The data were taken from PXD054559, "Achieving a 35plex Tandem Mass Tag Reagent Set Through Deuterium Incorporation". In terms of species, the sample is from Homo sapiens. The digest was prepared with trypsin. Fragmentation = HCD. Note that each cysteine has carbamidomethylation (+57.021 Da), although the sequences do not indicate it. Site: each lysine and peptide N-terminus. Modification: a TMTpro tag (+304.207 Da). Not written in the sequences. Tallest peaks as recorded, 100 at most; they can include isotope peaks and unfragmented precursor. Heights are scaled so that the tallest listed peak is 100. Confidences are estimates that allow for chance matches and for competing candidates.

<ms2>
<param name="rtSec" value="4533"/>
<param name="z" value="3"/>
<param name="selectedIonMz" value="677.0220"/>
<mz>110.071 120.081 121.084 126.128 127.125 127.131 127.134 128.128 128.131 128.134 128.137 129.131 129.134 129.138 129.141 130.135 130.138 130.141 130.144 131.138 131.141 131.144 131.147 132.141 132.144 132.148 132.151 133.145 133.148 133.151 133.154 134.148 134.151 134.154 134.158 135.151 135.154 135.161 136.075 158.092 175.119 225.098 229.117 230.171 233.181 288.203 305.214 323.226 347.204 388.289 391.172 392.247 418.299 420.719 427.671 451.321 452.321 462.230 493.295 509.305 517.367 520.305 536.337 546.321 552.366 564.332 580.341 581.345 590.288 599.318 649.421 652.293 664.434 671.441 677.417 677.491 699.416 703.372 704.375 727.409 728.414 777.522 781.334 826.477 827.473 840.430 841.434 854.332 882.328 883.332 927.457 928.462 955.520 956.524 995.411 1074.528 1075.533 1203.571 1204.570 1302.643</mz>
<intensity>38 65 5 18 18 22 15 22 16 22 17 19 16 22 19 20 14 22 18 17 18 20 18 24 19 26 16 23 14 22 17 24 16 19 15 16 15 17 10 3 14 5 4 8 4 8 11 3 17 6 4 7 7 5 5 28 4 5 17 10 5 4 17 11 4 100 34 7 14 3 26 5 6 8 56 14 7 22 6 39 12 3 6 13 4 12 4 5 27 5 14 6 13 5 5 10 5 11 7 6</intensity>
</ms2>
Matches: {"GFAFVEFSHLQDATR": 0.99}
Modified residues: only the fixed ones
Molecular formula: C87[13C]7H138N22[15N]2O26
Mass error: +2.6 ppm
Intensity explained: 72%
Bond coverage: 12 of 14
Taxon: Homo sapiens
Residues the ladder does not order: G1-F2, A13-T14
Identified fragments: immonium F (120.081) | b4 (727.409) | immonium H (110.071) | b3 (580.341) | tag reporter (132.148) | tag reporter (134.148) | tag reporter (132.141) | tag reporter (133.145) | tag reporter (127.131) | tag reporter (129.138) | tag reporter (133.151) | tag reporter (128.134) | y6 (703.372) | tag reporter (128.128) | tag reporter (130.141) | tag reporter (130.135) | tag reporter (131.144) | tag reporter (129.131) | tag reporter (132.144) | tag reporter (129.141) | tag reporter (134.154) | tag reporter (130.144) | tag reporter (127.125) | tag reporter (126.128) | tag reporter (131.141) | tag reporter (131.147) | tag reporter (131.138) | tag reporter (133.154) | tag reporter (128.137) | y3 (347.204) | tag reporter (135.161) | tag reporter (132.151) | tag reporter (129.134) | tag reporter (128.131) | tag reporter (134.151) | tag reporter (135.151) | tag reporter (127.134) | tag reporter (135.154) | tag reporter (134.158) | tag reporter (130.138) | y8 (927.457) | y1 (175.119) | tag reporter (133.148) | y5 (590.288) | b6 (955.520) | b5 (826.477) | y7 (840.430) | b4 isotope (728.414) | y10 (1203.571) | cleaved tag (305.214) | y9 (1074.528) | b2 (509.305) | a4 (699.416) | y10 isotope (1204.570) | b3 isotope (581.345) | y6 isotope (704.375) | y8 isotope (928.462) | y11 (1302.643) | y9 isotope (1075.533) | b6 isotope (956.524) | y7++ (420.719) | int SH (225.098) | y4 (462.230) | immonium F isotope (121.084) | y7 isotope (841.434) | int VE (229.117) | y1-NH3 (158.092)